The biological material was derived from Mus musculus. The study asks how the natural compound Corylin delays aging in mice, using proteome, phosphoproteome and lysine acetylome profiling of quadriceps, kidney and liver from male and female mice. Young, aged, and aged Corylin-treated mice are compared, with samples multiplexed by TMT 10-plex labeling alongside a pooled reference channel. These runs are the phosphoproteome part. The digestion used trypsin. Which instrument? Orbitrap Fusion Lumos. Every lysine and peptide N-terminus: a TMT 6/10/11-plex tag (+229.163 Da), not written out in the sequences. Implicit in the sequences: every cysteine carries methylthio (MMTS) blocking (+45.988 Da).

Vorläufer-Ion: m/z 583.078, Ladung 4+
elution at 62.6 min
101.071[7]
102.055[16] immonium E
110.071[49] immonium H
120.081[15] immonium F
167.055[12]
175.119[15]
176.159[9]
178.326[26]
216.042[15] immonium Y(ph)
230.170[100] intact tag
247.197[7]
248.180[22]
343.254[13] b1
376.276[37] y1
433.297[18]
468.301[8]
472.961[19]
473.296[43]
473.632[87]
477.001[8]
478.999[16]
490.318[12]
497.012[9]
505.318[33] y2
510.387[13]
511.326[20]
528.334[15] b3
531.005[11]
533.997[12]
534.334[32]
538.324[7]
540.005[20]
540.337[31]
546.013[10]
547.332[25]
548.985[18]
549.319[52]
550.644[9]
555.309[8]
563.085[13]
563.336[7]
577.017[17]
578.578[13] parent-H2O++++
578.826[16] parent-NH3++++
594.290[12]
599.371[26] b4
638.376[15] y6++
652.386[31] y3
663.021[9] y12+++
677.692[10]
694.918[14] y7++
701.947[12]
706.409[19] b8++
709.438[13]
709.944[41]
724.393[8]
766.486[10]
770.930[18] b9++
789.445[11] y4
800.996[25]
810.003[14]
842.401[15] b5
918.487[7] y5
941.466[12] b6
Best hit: IANAY(+79.97)VIKEHFEK
Estimated confidence: secure
Mods: phosphorylation on Y5
Molecular formula: C97[13C]12H173N21[15N]3O29P
Theoretical neutral mass: 2328.2852 Da
Intensity explained: 39%
Protein: Regulator of microtubule dynamics protein 1 (Rmdn1, Q9DCV4)
Protein positions: 179-191
Taxon: Mus musculus
Precursor neutral mass: 2328.283 Da
Residues the ladder does not order: A2-N3